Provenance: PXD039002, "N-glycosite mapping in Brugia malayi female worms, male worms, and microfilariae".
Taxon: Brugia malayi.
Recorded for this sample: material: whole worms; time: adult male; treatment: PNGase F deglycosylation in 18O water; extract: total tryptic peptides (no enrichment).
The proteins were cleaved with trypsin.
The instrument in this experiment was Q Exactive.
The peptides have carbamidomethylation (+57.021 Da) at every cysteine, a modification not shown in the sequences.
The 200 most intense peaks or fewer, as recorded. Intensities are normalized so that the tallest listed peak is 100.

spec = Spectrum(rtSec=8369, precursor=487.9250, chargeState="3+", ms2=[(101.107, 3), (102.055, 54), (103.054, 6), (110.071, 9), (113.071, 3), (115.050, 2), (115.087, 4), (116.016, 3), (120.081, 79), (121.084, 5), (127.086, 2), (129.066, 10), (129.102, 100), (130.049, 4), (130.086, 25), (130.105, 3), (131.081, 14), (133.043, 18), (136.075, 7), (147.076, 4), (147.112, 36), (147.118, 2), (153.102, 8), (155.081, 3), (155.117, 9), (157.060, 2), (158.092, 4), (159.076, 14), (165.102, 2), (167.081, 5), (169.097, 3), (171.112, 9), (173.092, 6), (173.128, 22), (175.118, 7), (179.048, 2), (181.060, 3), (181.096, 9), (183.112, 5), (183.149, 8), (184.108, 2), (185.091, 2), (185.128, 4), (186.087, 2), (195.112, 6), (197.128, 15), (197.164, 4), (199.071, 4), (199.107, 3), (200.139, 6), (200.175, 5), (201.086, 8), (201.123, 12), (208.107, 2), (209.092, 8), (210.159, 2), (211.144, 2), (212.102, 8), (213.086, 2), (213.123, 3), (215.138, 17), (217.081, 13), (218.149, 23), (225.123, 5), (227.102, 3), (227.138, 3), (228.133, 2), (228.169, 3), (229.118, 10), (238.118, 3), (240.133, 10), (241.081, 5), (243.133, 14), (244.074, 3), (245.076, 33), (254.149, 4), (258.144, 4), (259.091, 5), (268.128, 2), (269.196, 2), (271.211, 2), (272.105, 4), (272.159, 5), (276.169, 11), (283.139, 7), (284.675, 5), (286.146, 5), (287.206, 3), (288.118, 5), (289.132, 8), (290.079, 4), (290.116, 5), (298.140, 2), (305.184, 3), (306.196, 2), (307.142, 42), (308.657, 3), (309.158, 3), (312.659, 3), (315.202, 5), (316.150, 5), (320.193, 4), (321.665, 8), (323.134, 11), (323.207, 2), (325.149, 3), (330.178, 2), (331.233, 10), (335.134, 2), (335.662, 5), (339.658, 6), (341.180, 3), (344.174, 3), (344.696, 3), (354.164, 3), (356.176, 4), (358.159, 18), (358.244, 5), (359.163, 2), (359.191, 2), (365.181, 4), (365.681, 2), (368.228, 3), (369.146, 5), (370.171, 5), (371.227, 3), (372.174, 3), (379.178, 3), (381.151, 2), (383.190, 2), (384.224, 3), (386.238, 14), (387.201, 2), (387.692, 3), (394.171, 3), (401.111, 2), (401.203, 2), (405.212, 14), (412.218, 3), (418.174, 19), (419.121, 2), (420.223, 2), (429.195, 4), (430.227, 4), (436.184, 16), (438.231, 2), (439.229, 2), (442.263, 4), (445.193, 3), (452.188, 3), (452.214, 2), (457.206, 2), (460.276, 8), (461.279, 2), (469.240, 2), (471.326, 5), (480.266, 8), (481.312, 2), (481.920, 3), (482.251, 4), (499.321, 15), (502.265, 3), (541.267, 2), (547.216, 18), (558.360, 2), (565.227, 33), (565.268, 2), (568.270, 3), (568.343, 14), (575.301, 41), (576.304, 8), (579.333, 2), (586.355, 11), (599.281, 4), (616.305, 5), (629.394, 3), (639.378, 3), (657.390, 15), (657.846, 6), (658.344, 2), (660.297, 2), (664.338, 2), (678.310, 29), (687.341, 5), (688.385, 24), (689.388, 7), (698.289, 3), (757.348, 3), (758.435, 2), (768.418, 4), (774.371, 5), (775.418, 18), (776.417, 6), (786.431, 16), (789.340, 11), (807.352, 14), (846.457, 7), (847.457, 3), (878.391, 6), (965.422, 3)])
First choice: FKEPNASIDELAK, probability 0.99
Elemental formula: C65H104N16O22
Monoisotopic mass: 1460.7511 Da
Precursor mass error: +1.4 ppm
Matched intensity: 40%
Cleavages seen: 12 of 12
Precursor neutral mass: 1460.753 Da
Peak identities: [(147.112, "y1+"), (218.149, "y2+"), (331.233, "y3+"), (460.276, "y4+"), (575.301, "y5+"), (688.385, "y6+"), (344.696, "y6++"), (775.418, "y7+"), (846.457, "y8+"), (657.846, "y12++"), (276.169, "b2+"), (405.212, "b3+"), (502.265, "b4+"), (616.305, "b5+"), (308.657, "b5++"), (687.341, "b6+"), (344.174, "b6++"), (774.371, "b7+"), (387.692, "b7++"), (129.102, "y1-H2O+"), (130.086, "y1-NH3+"), (200.139, "y2-H2O+"), (201.123, "y2-NH3+"), (442.263, "y4-H2O+"), (387.201, "b3-H2O+"), (599.281, "b5-NH3+"), (335.662, "b6-NH3++"), (757.348, "b7-NH3+"), (379.178, "b7-NH3++"), (481.920, "precursor-H2O+++"), (482.251, "precursor-NH3+++"), (254.149, "int. ASI-H2O"), (272.159, "int. ASI"), (283.139, "int. PNA"), (298.140, "int. SID-H2O"), (316.150, "int. SID"), (358.159, "int. IDE"), (370.171, "int. PNAS"), (429.195, "int. DELA"), (445.193, "int. SIDE"), (469.240, "int. KEPN"), (101.107, "K immonium"), (102.055, "E immonium"), (120.081, "F immonium"), (121.084, "F immonium isotope"), (130.105, "y1-H2O+ isotope"), (359.163, "int. IDE isotope"), (461.279, "y4+ isotope"), (576.304, "y5+ isotope"), (658.344, "y12++ isotope"), (689.388, "y6+ isotope"), (776.417, "y7+ isotope"), (847.457, "y8+ isotope")]
Looks chimeric with: KVSALSAELEECK, 3+, precursor 488.58. Ions: b2+ 228.169, y2+ 307.142, b3+ 315.202, b4+ 386.238, y3+ 436.184, b5+ 499.321, y4+ 565.227, b6+ 586.355, b7+ 657.390, y5+ 678.310, b8+ 786.431, y6+ 807.352, y7+ 878.391, y8+ 965.422